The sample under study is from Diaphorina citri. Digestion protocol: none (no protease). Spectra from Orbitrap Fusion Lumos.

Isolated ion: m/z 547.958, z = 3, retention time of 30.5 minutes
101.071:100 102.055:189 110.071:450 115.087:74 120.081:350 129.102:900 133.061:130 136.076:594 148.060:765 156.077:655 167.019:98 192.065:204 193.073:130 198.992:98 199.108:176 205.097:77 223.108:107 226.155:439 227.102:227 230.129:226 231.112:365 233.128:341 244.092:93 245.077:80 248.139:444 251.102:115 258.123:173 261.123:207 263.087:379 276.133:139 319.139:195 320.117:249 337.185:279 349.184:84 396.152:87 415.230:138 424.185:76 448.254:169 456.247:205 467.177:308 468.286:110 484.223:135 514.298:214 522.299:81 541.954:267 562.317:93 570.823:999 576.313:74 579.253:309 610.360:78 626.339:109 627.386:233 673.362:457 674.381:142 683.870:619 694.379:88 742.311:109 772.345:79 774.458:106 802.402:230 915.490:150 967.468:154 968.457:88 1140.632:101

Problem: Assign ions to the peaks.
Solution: 349.18 [y(3)], 448.25 [y(4)], 576.31 [y(5)], 673.36 [y(6)], 337.19 [y(6)^2], 802.40 [y(7)], 915.49 [y(8)], 522.30 [y(9)^2], 1140.63 [y(10)], 570.82 [y(10)^2], 683.87 [y(12)^2], 456.25 [y(12)^3], 276.13 [b(2)], 562.32 [y(10)-17^2], 626.34 [y(11)-18^2], 258.12 [b(2)-18], 484.22 [b(4)-18], 101.07 [a(1)], 248.14 [a(2)], 541.95 [parent-18^3], 468.29 [internal EPKI], 694.38 [internal PEPKIE], 102.06 [imm(E)], 120.08 [imm(F)]

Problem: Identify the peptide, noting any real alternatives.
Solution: QFPEPKIEPQVSRS, probability 0.99